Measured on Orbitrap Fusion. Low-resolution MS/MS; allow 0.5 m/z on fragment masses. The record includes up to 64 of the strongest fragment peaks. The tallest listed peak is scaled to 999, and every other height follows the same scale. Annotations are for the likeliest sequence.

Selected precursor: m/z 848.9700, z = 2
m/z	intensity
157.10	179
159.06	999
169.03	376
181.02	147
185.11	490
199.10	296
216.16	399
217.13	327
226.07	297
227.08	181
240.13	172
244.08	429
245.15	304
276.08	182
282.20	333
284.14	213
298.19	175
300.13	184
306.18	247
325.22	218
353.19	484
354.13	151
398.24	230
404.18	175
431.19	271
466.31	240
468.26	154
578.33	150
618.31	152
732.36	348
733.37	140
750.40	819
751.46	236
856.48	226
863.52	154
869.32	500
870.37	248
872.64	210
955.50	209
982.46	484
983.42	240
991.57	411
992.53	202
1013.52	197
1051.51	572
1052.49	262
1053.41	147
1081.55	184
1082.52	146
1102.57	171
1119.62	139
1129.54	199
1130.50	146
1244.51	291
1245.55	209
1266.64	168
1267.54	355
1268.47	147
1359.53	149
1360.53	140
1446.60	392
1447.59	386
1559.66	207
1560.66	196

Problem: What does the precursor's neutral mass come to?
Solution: 1695.925 Da. Working: subtract the proton mass 1.00728 from the m/z, then multiply by 2.

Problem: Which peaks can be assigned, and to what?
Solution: 226.07 = y2 | 398.24 = y4 | 750.40 = y8 | 863.52 = y9 | 468.26 = y10++ | 991.57 = y11 | 1119.62 = y12 | 1266.64 = y13 | 431.19 = b3 | 578.33 = b4 | 1102.57 = y12-NH3 | 159.06 = imm. W | 751.46 = y8 13C | 992.53 = y11 13C

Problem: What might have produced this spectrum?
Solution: MLWFQGAIPAAIATAK(+8)
Match confidence: 99%
Also possible: none in contention

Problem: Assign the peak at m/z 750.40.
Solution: At m/z 750.40 the ion is y8, which denotes the last 8 residues (PAAIATAK), charge 1+.